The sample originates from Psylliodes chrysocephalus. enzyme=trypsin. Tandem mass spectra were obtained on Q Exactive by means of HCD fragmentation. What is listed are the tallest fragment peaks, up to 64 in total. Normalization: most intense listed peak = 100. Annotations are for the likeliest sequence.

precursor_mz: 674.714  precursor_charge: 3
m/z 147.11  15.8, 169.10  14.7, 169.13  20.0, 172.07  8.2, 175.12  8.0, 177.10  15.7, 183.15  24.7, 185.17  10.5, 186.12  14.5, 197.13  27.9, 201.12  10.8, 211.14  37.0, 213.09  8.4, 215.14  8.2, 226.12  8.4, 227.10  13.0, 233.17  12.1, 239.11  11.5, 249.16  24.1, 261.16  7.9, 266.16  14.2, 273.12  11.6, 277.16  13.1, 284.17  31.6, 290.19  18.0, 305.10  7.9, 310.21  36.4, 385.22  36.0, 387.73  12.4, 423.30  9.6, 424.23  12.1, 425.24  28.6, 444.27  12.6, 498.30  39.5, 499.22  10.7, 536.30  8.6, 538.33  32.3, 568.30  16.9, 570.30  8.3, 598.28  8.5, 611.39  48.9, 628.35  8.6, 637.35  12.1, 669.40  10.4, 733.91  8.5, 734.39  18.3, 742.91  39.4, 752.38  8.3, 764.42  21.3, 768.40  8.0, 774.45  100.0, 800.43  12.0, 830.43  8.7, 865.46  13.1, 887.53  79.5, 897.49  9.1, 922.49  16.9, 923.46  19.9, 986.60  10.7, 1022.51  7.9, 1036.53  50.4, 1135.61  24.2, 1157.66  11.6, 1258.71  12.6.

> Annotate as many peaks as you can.
y1 +K at 147.11, y2 +H at 284.17, y3 +T at 385.22, y4 +L at 498.30, y5 +I at 611.39, y6 +Y at 774.45, y6 2+ at 387.73, y7 +L at 887.53, y7 2+ at 444.27, y8 +V at 986.60, y10 +GN at 1157.66, y11 +T at 1258.71, y13 2+ +PE at 742.91, y14 2+ +D at 800.43, b2 +LP at 211.14, b3 +V at 310.21, b4 +I at 423.30, b5 +D at 538.33, b7 +PE at 764.42, b8 +T at 865.46, b9 +G at 922.49, b10 +N at 1036.53, b11 +V at 1135.61, y2-H2O at 266.16, y13-H2O 2+ at 733.91, y13-NH3 2+ at 734.39, y16-H2O 2+ at 897.49, a2 at 183.15, int. PV-CO at 169.13, int. GN at 172.07, int. PV at 197.13, int. DP at 213.09, int. LT at 215.14, int. PE at 227.10, int. TH at 239.11, int. LY-CO at 249.16, int. TGN at 273.12, int. LY at 277.16, int. PVID at 425.24, int. PETGN at 499.22, int. PETGNV at 598.28

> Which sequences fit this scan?
LPVIDPETGNVLYILTHK (highly likely)